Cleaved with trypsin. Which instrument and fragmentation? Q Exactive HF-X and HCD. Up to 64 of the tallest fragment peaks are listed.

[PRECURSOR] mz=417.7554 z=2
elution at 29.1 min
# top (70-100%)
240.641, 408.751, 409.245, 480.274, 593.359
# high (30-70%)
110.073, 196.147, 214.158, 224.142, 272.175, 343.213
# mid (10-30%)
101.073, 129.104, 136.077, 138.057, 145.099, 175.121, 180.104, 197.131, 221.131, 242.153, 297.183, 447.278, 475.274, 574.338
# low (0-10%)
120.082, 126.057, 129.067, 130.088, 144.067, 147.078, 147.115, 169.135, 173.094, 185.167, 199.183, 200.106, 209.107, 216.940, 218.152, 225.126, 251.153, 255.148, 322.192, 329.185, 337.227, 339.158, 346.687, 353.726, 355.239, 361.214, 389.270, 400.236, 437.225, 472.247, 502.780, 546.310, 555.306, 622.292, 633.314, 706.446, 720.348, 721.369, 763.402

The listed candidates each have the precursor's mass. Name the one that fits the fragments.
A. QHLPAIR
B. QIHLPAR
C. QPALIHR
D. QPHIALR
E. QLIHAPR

Answer: E
b and y ion matches: 3 for A, 7 for B, 3 for C, 3 for D and 11 for E.

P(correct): 0.99
Peak assignments: 101.073 (a(1)+); 110.073 (immonium H); 175.121 (y(1)+); 209.107 (int. HA); 214.158 (a(2)+); 224.142 (b(2)-H2O+); 225.126 (b(2)-NH3+); 240.641 (y(4)++); 242.153 (b(2)+); 251.153 (int. IH); 255.148 (y(2)-NH3+); 272.175 (y(2)+); 297.183 (y(5)++); 322.192 (int. IHA); 337.227 (b(3)-H2O+); 343.213 (y(3)+); 353.726 (y(6)++); 355.239 (b(3)+); 408.751 (precursor-H2O++); 409.245 (precursor-NH3++); 475.274 (b(4)-NH3+); 480.274 (y(4)+); 546.310 (b(5)-NH3+); 593.359 (y(5)+); 706.446 (y(6)+)